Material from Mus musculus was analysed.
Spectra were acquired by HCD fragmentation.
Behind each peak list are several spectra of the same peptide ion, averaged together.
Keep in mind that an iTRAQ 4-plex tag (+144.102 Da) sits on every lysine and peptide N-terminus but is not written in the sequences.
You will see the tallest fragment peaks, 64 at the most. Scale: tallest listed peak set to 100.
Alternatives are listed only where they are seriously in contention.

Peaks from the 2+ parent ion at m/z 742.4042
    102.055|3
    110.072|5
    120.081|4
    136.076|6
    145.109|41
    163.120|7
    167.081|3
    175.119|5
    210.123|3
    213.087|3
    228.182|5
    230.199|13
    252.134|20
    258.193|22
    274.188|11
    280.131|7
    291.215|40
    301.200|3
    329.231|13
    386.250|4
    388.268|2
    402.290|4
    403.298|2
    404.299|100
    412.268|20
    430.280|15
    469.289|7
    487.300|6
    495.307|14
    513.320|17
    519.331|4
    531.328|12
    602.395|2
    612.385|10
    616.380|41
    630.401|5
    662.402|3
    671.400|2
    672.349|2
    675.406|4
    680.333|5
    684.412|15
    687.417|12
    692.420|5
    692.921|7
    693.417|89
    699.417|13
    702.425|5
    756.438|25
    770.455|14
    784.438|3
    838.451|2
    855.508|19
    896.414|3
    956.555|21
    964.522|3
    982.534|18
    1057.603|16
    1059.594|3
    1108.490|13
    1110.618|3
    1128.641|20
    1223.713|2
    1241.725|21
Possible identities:
1) LATTVS(+79.97)APDLK (99%)
Modified residues: phosphorylation on S6; Molecular formula: C57[13C]6H111N14[15N]2O22P; Calculated monoisotopic mass: 1482.7938 Da; Intensity explained: 74%; Backbone bonds with an ion: 10 of 10; Order not fixed by the main ion series: none
Peak assignments: tag ion (145.109), int PD (213.087), a1 (230.199), b1 (258.193), y1-NH3 (274.188), y1 (291.215), b2 (329.231), y2 (404.299), b3-H2O (412.268), b3 (430.280), b4-H2O (513.320), y3 (519.331), b4 (531.328), a5 (602.395), b5-H2O (612.385), y4 (616.380), b5 (630.401), y5 (687.417), p-H3PO4^2 (693.417), b6-H3PO4 (699.417), y6-H3PO4 (756.438), b7-H3PO4 (770.455), y7-H3PO4 (855.508), y8-H3PO4 (956.555), b9-H3PO4 (982.534), y9-H3PO4 (1057.603), y10-H3PO4 (1128.641)